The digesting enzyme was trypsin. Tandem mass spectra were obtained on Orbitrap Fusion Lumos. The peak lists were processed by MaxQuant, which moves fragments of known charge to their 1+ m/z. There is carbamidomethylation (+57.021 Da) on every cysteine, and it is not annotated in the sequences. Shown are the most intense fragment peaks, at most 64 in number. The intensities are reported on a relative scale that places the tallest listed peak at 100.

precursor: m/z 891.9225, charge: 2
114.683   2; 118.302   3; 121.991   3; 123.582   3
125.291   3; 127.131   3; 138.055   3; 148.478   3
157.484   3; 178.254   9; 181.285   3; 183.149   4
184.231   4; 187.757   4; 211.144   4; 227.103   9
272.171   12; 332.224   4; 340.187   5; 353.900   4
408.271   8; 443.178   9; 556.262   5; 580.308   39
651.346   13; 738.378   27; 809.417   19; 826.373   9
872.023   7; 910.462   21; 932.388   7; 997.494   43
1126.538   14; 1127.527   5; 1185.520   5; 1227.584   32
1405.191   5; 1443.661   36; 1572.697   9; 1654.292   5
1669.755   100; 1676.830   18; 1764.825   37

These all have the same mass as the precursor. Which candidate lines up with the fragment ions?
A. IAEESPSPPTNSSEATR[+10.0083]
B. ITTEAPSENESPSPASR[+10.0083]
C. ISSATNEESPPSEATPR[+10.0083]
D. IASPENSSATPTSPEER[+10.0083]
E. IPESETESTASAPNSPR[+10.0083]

Answer: E (IPESETESTASAPNSPR[+10.0083]).

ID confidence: 99%
Fragment matches: 183.15 -> a2; 211.14 -> b2; 227.10 -> int PE; 340.19 -> b3; 443.18 -> int PESE; 556.26 -> b5; 580.31 -> y5; 651.35 -> y6; 738.38 -> y7; 809.42 -> y8; 826.37 -> y16-H2O(2+); 910.46 -> y9; 997.49 -> y10; 1126.54 -> y11; 1185.52 -> b12-H2O; 1227.58 -> y12; 1443.66 -> y14; 1572.70 -> y15; 1669.76 -> y16